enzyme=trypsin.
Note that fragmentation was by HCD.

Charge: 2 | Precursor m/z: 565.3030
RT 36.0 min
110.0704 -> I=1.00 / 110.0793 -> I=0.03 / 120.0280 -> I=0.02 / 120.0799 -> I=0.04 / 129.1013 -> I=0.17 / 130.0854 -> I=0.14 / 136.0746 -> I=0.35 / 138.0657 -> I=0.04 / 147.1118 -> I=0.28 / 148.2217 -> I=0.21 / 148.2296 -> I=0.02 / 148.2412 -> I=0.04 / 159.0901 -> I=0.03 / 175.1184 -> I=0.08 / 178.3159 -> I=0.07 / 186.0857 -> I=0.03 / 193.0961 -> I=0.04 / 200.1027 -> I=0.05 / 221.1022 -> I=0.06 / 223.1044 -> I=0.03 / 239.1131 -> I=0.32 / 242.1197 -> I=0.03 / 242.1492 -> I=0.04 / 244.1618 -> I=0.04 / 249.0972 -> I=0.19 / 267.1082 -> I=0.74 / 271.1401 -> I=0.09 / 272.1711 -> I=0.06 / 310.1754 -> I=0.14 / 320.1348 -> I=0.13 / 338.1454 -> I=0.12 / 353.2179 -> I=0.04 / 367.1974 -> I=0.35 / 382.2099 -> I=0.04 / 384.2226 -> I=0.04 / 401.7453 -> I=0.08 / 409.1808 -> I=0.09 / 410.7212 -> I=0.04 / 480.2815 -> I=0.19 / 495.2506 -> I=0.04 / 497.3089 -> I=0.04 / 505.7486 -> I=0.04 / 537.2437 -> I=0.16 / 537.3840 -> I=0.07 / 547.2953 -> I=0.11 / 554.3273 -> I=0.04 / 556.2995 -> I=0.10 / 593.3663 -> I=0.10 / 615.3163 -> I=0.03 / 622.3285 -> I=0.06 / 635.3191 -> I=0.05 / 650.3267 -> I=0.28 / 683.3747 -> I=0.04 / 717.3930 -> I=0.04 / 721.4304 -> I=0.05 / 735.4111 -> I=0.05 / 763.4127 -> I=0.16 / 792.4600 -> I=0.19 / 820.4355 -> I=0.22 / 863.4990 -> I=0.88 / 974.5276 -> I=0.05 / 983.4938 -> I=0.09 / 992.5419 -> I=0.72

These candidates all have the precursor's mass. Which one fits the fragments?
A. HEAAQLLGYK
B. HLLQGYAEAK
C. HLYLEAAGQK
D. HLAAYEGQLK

Answer: A

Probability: 99%
Peak annotations:
110.0704	imm(H)
863.4990	y8
267.1082	b2
992.5419	y9
367.1974	y3
136.0746	imm(Y)
239.1131	a2
147.1118	y1
650.3267	b6
820.4355	b8
480.2815	y4
792.4600	y7
249.0972	b2-H2O
129.1013	y1-H2O
537.2437	b5
763.4127	b7
130.0854	y1-NH3
310.1754	y2
320.1348	b3-H2O
338.1454	b3
556.2995	parent-H2O++
593.3663	y5
271.1401	internal AAQ
983.4938	b9
409.1808	b4
622.3285	a6
974.5276	y9-H2O
721.4304	y6
200.1027	internal AQ
735.4111	a7
382.2099	b7++
384.2226	internal AAQL
242.1492	internal QL
410.7212	b8++